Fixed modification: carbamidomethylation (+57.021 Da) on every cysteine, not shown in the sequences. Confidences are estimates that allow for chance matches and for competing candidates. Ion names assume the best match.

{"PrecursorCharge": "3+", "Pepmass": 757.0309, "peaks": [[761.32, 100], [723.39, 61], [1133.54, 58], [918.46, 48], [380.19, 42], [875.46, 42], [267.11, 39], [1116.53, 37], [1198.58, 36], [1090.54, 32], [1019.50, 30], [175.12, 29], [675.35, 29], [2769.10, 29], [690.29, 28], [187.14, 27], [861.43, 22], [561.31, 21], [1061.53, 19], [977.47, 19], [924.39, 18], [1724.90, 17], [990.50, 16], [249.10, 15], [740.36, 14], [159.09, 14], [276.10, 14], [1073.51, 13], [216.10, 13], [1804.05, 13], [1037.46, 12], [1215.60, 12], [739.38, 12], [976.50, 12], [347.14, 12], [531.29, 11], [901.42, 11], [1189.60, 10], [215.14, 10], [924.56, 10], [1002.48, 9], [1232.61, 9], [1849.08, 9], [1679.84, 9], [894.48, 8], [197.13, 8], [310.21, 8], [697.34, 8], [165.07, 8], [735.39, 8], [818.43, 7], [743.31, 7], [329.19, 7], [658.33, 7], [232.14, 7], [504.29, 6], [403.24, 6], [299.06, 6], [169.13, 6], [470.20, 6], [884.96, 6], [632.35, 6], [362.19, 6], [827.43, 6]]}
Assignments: 175.12 (y1), 403.24 (y3), 504.29 (y4), 561.31 (y5), 675.35 (y6), 861.43 (y7), 918.46 (y8), 1019.50 (y9), 1133.54 (y10), 1232.61 (y11), 1061.53 (y20(2+)), 276.10 (b2), 347.14 (b3), 690.29 (b7), 761.32 (b8), 924.39 (b9), 1037.46 (b10), 329.19 (y2-17), 658.33 (y6-17), 901.42 (y8-17), 1002.48 (y9-17), 1116.53 (y10-17), 1215.60 (y11-17), 743.31 (b8-18), 216.10 (internal NT), 159.09 (imm W)
Sequence: M[Oxidation]QASGAQAYLVNTGWNGTGK[Carbamyl]R - 0.90
PTMs: oxidation on M1 and carbamylation on K20
Error: +0.1 ppm
Bonds covered: 16 of 20
Neutral mass: 2268.071 Da

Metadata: In terms of species, the sample is from Enterobacter cloacae. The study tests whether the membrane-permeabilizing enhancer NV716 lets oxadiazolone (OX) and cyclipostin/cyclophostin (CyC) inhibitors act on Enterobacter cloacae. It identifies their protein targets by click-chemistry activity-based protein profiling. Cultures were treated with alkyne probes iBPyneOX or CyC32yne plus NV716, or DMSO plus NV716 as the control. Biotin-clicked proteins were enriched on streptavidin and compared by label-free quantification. Sample conditions: strain: ATCC 23355; material: cell lysate; extract: streptavidin enrichment of click-labelled proteins. enzyme=trypsin. The mass spectrometer used for acquisition was Q Exactive Plus. Note that fragments of known charge are reported as if singly charged.